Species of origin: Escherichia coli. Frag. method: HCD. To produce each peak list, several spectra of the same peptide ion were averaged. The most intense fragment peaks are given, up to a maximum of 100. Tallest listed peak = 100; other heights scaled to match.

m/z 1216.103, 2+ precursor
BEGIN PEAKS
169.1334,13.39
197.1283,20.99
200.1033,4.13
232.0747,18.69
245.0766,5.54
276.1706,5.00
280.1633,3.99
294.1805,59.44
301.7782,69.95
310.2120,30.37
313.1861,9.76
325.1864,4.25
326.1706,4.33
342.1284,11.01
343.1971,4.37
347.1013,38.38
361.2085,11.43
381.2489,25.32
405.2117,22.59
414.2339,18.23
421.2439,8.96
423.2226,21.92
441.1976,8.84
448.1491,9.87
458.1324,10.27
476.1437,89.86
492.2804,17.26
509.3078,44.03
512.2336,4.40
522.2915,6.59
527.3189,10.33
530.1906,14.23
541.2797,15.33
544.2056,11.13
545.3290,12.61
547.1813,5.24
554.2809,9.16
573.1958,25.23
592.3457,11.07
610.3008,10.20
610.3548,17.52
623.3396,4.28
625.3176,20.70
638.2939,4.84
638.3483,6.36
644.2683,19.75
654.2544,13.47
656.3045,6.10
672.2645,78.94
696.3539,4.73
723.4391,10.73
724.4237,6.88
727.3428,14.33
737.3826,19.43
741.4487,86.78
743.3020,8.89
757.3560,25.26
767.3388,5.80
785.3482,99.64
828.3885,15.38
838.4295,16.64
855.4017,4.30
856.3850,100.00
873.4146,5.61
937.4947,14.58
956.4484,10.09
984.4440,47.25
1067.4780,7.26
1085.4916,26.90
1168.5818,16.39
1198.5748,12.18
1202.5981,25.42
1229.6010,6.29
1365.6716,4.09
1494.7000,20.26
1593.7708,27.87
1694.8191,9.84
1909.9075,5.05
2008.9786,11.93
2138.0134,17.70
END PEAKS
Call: STLSATLAGREDYEVTGGTVEFK
Conf.: probable
Calculated monoisotopic mass: 2430.1914 Da
Backbone bonds with an ion: 9 of 22
Source protein: Probable ATP-dependent transporter SufC (sufC, P77499)
Protein positions: 41-63
Taxon: Escherichia coli
Marked peaks: 276.1706 is y2-18 | 294.1805 is y2 | 405.2117 is y3-18 | 423.2226 is y3 | 522.2915 is y4 | 623.3396 is y5 | 737.3826 is y7 | 838.4295 is y8 | 937.4947 is y9 | 1202.5981 is b12 | 1229.6010 is y11 | 1365.6716 is b13 | 1494.7000 is b14 | 1593.7708 is b15 | 1694.8191 is b16 | 1909.9075 is b19 | 2008.9786 is b20 | 2138.0134 is b21